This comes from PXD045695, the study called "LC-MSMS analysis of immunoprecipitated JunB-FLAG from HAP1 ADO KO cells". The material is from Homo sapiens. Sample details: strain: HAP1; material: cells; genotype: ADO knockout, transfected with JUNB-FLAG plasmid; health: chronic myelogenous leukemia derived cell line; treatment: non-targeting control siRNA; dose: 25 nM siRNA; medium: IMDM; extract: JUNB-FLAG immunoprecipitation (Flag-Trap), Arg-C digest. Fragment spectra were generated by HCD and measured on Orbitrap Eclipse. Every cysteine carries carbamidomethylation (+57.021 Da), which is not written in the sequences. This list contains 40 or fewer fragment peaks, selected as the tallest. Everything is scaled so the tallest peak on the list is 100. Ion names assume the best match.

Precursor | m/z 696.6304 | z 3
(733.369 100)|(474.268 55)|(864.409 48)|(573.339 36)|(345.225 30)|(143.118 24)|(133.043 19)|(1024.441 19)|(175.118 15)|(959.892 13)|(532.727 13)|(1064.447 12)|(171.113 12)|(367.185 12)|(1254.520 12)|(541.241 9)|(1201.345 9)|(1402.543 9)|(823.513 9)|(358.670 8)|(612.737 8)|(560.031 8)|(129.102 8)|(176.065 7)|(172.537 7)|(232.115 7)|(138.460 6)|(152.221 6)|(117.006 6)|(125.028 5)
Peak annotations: {"y1": 175.118, "y3": 345.225, "y4": 474.268, "y5": 573.339, "y6": 733.369, "y6^2+": 367.185, "y7": 864.409, "y8": 1024.441, "b2": 171.113, "b9": 1064.447, "b9^2+": 532.727, "b10^2+": 612.737, "y6-NH3^2+": 358.670, "a2": 143.118, "immonium C(cam)": 133.043}
Top candidate: GLNNKCFDDCMCVEGLR
Probability: 0.99
From protein: Draxin (DRAXIN, Q8NBI3); Location: 299-315; Observed mass: 2086.869 Da; Order not shown by the fragments: G1-L2, N3-D9, G15-L16